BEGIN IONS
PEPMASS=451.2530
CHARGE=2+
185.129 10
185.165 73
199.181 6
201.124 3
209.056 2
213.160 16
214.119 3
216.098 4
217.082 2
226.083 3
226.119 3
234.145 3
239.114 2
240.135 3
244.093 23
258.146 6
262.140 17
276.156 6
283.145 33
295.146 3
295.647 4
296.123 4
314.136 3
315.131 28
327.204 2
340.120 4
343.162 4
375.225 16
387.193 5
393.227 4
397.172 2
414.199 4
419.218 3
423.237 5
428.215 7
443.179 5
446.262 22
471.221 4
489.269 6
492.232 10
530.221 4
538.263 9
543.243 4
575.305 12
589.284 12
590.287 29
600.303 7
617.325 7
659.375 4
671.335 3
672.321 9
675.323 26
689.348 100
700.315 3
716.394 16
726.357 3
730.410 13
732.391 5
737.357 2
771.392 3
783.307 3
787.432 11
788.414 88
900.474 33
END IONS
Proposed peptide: IVNEALDK (firm, 99%)
Precursor mass error: -0.2 ppm
Cleavages seen: 6 of 7
Protein match: Valine--tRNA ligase, mitochondrial (VAS1, P07806)
Location: 838-845
Organism: Saccharomyces cerevisiae
Neutral mass: 900.491 Da
Residues the ladder does not order: D7-K8
Ion assignments: {"y6": 689.348, "y7": 788.414, "a2": 185.165, "internal NEA": 315.131, "internal NE": 244.093, "y4": 446.262, "y2": 262.140, "b2": 213.160, "y3": 375.225, "y5": 575.305, "internal AL": 185.129, "y6-NH3": 672.321, "internal NEAL": 428.215, "internal NE-CO": 216.098, "internal VNE": 343.162, "internal VNEA": 414.199, "y7-NH3": 771.392, "internal VN": 214.119, "internal NE-H2O": 226.083, "y6-H2O": 671.335, "b3": 327.204}

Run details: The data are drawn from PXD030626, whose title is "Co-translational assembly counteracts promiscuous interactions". Taxon: Saccharomyces cerevisiae. Experimental condition: material: affinity pull-down eluate. The sample was digested using trypsin. The instrument in this experiment was Orbitrap Fusion Lumos. The software merged each recognised isotope cluster into one peak at charge 1.